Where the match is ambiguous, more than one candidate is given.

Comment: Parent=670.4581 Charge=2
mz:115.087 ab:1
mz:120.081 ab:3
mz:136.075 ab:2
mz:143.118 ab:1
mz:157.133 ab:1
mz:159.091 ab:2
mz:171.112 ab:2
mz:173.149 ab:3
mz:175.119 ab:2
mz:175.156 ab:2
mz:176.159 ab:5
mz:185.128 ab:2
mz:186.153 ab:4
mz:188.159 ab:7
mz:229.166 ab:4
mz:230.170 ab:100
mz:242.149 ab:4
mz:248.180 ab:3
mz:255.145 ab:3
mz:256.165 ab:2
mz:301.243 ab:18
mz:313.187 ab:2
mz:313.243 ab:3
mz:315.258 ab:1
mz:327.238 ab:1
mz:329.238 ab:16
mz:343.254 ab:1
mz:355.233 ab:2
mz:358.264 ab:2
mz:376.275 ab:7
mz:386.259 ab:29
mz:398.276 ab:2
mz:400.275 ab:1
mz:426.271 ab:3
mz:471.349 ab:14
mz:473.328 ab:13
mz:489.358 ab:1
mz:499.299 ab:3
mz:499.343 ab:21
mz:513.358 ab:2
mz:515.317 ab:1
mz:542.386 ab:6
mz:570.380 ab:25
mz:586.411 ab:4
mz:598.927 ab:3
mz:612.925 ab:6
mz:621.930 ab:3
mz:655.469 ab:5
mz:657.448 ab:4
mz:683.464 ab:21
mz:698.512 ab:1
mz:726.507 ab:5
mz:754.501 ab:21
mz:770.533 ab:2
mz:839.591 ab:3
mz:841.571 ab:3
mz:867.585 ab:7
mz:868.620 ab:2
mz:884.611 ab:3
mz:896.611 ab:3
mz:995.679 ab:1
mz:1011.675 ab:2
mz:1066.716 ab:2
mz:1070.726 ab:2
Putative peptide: (+229.16)-VGLALALK(+229.16)P, 50% / (+229.16)-VGIALALK(+229.16)P, 50%
Mass alone cannot separate the I and L versions.
Peak annotations for the first candidate:
mz:115.087 ab:1 (unassigned)
mz:120.081 ab:3 (unassigned)
mz:136.075 ab:2 (unassigned)
mz:143.118 ab:1 (int. GL-CO)
mz:157.133 ab:1 (int. LA-CO)
mz:159.091 ab:2 (unassigned)
mz:171.112 ab:2 (int. GL)
mz:173.149 ab:3 (unassigned)
mz:175.119 ab:2 (unassigned)
mz:175.156 ab:2 (unassigned)
mz:176.159 ab:5 (unassigned)
mz:185.128 ab:2 (int. LA)
mz:186.153 ab:4 (unassigned)
mz:188.159 ab:7 (unassigned)
mz:229.166 ab:4 (unassigned)
mz:230.170 ab:100 (whole tag)
mz:242.149 ab:4 (int. GLA)
mz:248.180 ab:3 (unassigned)
mz:255.145 ab:3 (unassigned)
mz:256.165 ab:2 (int. ALA)
mz:301.243 ab:18 (a(1))
mz:313.187 ab:2 (unassigned)
mz:313.243 ab:3 (unassigned)
mz:315.258 ab:1 (unassigned)
mz:327.238 ab:1 (unassigned)
mz:329.238 ab:16 (b(1))
mz:343.254 ab:1 (unassigned)
mz:355.233 ab:2 (int. GLAL)
mz:358.264 ab:2 (a(2))
mz:376.275 ab:7 (unassigned)
mz:386.259 ab:29 (b(2))
mz:398.276 ab:2 (unassigned)
mz:400.275 ab:1 (unassigned)
mz:426.271 ab:3 (unassigned)
mz:471.349 ab:14 (a(3))
mz:473.328 ab:13 (y(2))
mz:489.358 ab:1 (unassigned)
mz:499.299 ab:3 (unassigned)
mz:499.343 ab:21 (b(3))
mz:513.358 ab:2 (unassigned)
mz:515.317 ab:1 (unassigned)
mz:542.386 ab:6 (a(4))
mz:570.380 ab:25 (b(4))
mz:586.411 ab:4 (y(3))
mz:598.927 ab:3 (unassigned)
mz:612.925 ab:6 (b(8)(2+))
mz:621.930 ab:3 (unassigned)
mz:655.469 ab:5 (a(5))
mz:657.448 ab:4 (y(4))
mz:683.464 ab:21 (b(5))
mz:698.512 ab:1 (unassigned)
mz:726.507 ab:5 (a(6))
mz:754.501 ab:21 (b(6))
mz:770.533 ab:2 (y(5))
mz:839.591 ab:3 (a(7))
mz:841.571 ab:3 (y(6))
mz:867.585 ab:7 (b(7))
mz:868.620 ab:2 (unassigned)
mz:884.611 ab:3 (unassigned)
mz:896.611 ab:3 (unassigned)
mz:995.679 ab:1 (unassigned)
mz:1011.675 ab:2 (y(8))
mz:1066.716 ab:2 (unassigned)
mz:1070.726 ab:2 (unassigned)

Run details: Proteolysis: trypsin. Recorded with HCD fragmentation (instrument: Q Exactive).